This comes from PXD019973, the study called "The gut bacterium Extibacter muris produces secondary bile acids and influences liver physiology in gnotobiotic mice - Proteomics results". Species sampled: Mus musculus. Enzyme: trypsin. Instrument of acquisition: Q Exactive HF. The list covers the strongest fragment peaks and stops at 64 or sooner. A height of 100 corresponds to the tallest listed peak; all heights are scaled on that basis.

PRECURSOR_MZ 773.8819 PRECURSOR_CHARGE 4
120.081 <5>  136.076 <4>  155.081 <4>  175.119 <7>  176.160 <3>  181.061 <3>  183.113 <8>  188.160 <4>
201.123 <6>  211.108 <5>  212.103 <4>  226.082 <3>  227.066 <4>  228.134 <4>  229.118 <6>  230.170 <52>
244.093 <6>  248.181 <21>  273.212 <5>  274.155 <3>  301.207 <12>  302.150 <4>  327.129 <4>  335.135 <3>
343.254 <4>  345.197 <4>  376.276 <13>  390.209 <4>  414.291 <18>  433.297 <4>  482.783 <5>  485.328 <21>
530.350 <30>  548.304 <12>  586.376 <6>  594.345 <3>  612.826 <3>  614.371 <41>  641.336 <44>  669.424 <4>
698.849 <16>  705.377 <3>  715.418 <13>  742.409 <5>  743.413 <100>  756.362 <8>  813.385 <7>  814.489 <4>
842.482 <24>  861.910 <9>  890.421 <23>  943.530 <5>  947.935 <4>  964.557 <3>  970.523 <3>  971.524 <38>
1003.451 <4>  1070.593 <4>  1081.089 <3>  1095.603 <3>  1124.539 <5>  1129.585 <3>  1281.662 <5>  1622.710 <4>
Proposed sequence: [TMT6plex]-ALAEEVEVQDGPNDDGEMFMRPGK[TMT6plex] - 0.99
Molecular formula: C126[13C]8H212N32[15N]2O45S2
Monoisotopic mass: 3091.4996 Da
Precursor mass error: -0.4 ppm
Share of listed intensity explained: 84%
Cleavages seen: 21 of 23
Protein's organism: Mus musculus
Measured neutral mass: 3091.498 Da
Stretches of unproven order: F19-R21
Ion assignments:
b5 743.413
whole tag 230.170
y9^2 641.336
b4 614.371
b7 971.524
y3 530.350
b6 842.482
y14^2 890.421
b3 485.328
b2 414.291
y10^2 698.849
a5 715.418
y1 376.276
b1 301.207
y7^2 548.304
y13^2 861.910
y11^2 756.362
y12^2 813.385
internal EV 229.118
internal EV-CO 201.123
internal QD 244.093
a4 586.376
F immonium 120.081
y6^2 482.783
a7 943.530
internal EV-H2O 211.108
y9 1281.662
a1 273.212
internal PN 212.103
y16-NH3^2 1003.451
y15^2 947.935
internal VQ 228.134
a6 814.489
y4-NH3 669.424
internal GP 155.081
internal PND 327.129
y2 433.297
b8 1070.593
y6 964.557
y7 1095.603
y8^2 612.826